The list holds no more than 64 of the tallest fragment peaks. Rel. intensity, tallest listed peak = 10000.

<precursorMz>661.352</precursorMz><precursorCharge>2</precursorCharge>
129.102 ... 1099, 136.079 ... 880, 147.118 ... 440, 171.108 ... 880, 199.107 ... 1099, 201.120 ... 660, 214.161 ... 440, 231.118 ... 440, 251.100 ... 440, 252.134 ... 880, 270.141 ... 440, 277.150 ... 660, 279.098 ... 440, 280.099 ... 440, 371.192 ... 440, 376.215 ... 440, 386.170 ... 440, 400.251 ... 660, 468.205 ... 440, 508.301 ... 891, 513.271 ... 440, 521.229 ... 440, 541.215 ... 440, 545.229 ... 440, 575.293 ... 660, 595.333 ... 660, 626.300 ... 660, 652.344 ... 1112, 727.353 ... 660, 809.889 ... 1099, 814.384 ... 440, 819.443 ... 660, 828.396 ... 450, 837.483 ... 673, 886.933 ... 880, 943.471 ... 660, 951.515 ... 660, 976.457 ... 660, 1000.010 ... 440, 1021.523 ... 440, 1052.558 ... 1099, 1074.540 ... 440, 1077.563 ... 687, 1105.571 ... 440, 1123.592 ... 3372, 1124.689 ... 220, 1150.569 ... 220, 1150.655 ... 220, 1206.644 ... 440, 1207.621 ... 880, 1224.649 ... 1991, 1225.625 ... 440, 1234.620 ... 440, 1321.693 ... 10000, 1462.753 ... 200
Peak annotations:
| m/z | ion |
|---|---|
| 508.301 | y4 |
| 595.333 | y5 +S |
| 837.483 | y7 +EL |
| 951.515 | y8 +N |
| 1052.558 | y9 +T |
| 1123.592 | y10 +A |
| 1224.649 | y11 +T |
| 199.107 | b2 +PT |
| 270.141 | b3 +A |
| 371.192 | b4 +T |
| 727.353 | b7 +NEL |
| 814.384 | b8 +S |
| 1074.540 | b10 +FL |
| 129.102 | y1-H2O |
| 819.443 | y7-H2O |
| 1105.571 | y10-H2O |
| 1206.644 | y11-H2O |
| 1207.621 | y11-NH3 |
| 252.134 | b3-H2O |
| 468.205 | b5-NH3 |
| 652.344 | p-H2O 2+ |
| 1321.693 | p |
Match: PTATNELSFLTK
Assignment confidence: 99%
Modifications: none; Formula: C59H96N14O20; Theoretical neutral mass: 1320.6925 Da; Intensity explained: 62%; Bonds covered: 8 of 11; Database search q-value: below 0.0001; Order not fixed by the main ion series: E6-L7, F9-L10, T11-K12

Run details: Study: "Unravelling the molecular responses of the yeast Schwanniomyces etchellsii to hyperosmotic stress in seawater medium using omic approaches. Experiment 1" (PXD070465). Schwanniomyces etchellsii was grown in freshwater-based (YPD) or seawater-based (SW-YPD) medium and sampled at different growth stages. Proteomes were compared to find molecular features behind its halotolerance. The sample: organism: Schwanniomyces etchellsii; strain: CECT 11406; material: yeast cells. The enzyme used for digestion was trypsin. The data come from TripleTOF 6600+.